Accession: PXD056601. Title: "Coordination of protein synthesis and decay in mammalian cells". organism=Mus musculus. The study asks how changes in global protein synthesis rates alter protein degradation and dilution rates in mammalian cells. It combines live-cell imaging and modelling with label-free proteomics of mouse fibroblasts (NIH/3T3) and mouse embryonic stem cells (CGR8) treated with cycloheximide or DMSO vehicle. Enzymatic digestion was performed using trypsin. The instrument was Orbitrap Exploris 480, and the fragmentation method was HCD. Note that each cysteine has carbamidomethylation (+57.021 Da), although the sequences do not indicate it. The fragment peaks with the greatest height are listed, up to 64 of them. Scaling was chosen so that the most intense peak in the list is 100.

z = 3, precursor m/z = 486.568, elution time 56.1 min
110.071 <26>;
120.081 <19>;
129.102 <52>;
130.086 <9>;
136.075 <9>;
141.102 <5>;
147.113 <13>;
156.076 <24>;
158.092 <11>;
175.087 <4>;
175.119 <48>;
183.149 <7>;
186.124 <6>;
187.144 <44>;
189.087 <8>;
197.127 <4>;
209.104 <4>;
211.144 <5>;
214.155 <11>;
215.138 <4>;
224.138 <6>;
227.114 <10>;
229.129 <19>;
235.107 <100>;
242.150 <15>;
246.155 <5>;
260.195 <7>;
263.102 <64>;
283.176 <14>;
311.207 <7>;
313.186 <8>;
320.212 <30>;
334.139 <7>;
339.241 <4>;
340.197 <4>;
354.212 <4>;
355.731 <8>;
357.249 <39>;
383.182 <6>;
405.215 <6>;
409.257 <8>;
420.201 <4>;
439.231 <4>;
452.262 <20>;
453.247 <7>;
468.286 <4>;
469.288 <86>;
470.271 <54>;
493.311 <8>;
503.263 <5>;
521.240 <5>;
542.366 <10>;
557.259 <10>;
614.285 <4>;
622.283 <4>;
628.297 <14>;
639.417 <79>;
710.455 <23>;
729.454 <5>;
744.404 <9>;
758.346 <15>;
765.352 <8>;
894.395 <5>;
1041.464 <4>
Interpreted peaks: 175.119 y1 +R; 420.201 y3 +NM; 557.259 y4 +H; 628.297 y5 +A; 765.352 y6 +H; 383.182 y6++; 894.395 y7 +E; 1041.464 y8 +F; 521.240 y8++; 622.283 y10++ +TT; 215.138 b2 +TI; 158.092 y1-NH3; 197.127 b2-H2O; 187.144 a2; 110.071 imm H; 120.081 imm F
Suggested sequence: TITTFEHAHNMR
Conf.: very high, 98%
Alternatives: none found
Molecular formula: C62H96N20O19S
Matched intensity: 20%
Cleavages seen: 8 of 11
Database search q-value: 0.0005
Organism: Mus musculus
Precursor neutral mass: 1456.682 Da
Termini: one end was not made by the enzyme